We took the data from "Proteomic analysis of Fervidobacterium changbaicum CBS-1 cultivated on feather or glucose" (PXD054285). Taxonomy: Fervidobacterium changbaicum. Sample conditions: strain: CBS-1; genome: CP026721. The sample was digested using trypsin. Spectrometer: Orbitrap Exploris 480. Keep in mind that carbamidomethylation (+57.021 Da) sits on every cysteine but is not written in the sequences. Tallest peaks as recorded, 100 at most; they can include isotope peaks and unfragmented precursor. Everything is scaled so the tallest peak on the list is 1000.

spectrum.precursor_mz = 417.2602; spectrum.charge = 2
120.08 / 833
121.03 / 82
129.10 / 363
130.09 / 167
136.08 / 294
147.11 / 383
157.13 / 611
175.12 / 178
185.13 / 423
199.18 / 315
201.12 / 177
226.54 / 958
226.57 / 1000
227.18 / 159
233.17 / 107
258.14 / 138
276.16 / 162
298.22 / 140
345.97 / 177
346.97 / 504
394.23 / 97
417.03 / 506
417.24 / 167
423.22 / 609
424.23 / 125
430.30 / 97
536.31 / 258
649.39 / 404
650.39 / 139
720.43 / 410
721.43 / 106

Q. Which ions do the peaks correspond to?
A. 147.11 is y1 +K, 276.16 is y2 +E, 423.22 is y3 +F, 536.31 is y4 +I, 649.39 is y5 +L, 720.43 is y6 +A, 185.13 is b2 +LA, 298.22 is b3 +L, 129.10 is y1-H2O, 130.09 is y1-NH3, 258.14 is y2-H2O, 157.13 is a2, 199.18 is int. LI-CO, 227.18 is int. LI, 120.08 is imm F, 424.23 is y3 M+1, 650.39 is y5 M+1, 721.43 is y6 M+1

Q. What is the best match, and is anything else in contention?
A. LALIFEK
Certainty: very high

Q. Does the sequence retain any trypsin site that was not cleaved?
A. Zero missed sites.

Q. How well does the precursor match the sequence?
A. The mass error is 0.0 ppm, as the calculated m/z is 417.2602.